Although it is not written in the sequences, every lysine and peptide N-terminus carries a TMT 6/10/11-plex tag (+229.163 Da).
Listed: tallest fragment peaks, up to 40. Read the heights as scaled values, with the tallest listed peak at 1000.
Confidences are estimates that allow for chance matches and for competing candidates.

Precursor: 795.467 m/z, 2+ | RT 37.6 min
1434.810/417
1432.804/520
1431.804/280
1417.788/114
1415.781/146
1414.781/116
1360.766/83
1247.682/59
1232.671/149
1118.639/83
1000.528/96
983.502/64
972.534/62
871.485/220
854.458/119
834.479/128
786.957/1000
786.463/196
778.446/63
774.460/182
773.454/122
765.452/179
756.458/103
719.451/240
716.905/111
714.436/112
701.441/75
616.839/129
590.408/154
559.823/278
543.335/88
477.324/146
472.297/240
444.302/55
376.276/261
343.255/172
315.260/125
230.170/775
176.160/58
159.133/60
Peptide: LEAGRDELTK
P(correct): 99%
Modified residues: only the fixed ones; Chemical formula: C63[13C]8H122N16[15N]2O22; Calculated monoisotopic mass: 1588.9190 Da; Share of listed intensity explained: 63%; Bonds covered: 8 of 9; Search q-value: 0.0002
Peak annotations: y1 at 376.28; y2 at 477.32; y3 at 590.41; y4 at 719.45; y5 at 834.48; y8 at 1118.64; y8++ at 559.82; y9 at 1247.68; b1 at 343.26; b2 at 472.30; b3 at 543.34; b5 at 756.46; b6 at 871.49; b7 at 1000.53; y4-H2O at 701.44; b6-NH3 at 854.46; b7-NH3 at 983.50; a1 at 315.26; a2 at 444.30; a7 at 972.53; p-H2O++ at 786.46; p-NH3++ at 786.96; tag ion at 230.17

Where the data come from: This one is from Drosophila melanogaster. Recorded for this sample: run type: fraction series; strain: w1118; material: thorax (skeletal muscle), male; mixed conditions: age 1 week and 8 weeks; fraction: 11. The peptides come from proteins digested with trypsin. MS2 spectra: HCD, acquired on Orbitrap Fusion.